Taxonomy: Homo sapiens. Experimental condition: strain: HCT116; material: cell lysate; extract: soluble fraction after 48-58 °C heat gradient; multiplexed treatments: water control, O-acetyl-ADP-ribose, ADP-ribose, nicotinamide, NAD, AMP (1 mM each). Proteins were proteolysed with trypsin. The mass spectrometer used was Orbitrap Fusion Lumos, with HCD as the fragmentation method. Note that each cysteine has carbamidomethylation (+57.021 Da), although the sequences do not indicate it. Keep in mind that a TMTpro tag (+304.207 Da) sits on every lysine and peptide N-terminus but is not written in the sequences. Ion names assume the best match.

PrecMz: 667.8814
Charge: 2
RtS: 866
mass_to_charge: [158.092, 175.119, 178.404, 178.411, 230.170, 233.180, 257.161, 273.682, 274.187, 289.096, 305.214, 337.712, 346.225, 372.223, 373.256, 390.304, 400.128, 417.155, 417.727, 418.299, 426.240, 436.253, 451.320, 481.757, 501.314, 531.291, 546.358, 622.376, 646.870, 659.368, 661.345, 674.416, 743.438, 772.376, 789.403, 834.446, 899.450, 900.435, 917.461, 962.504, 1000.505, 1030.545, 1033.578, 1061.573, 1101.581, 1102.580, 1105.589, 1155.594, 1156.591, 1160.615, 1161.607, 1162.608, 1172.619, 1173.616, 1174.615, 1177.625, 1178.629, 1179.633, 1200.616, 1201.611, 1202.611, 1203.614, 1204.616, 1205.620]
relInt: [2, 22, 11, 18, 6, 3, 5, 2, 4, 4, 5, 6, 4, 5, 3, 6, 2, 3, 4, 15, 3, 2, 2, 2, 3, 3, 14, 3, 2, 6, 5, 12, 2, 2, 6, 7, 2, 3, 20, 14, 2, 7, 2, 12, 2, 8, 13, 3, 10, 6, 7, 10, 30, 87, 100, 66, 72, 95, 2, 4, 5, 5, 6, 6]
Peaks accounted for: {"175.12": "y1 +R", "274.19": "y2 +V", "373.26": "y3 +V", "501.31": "y4 +Q", "661.35": "y5 +C", "789.40": "y6 +Q", "917.46": "y7 +Q", "418.30": "b1 +L", "546.36": "b2 +Q", "674.42": "b3 +Q", "834.45": "b4 +C", "962.50": "b5 +Q", "1061.57": "b6 +V", "158.09": "y1-NH3", "257.16": "y2-NH3", "772.38": "y6-NH3", "900.44": "y7-NH3", "390.30": "a1", "1033.58": "a6", "659.37": "precursor-NH3++", "305.21": "tag ion"}
Best match: LQQCQVVR
Probability: 0.99
Modifications: only the fixed ones; Formula: C50[13C]7H100N16[15N]2O16S; Monoisotopic mass: 1333.7461 Da; Explained intensity: 21%; Cleavages seen: 7 of 7; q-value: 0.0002; Peptide ends: one end was not made by the enzyme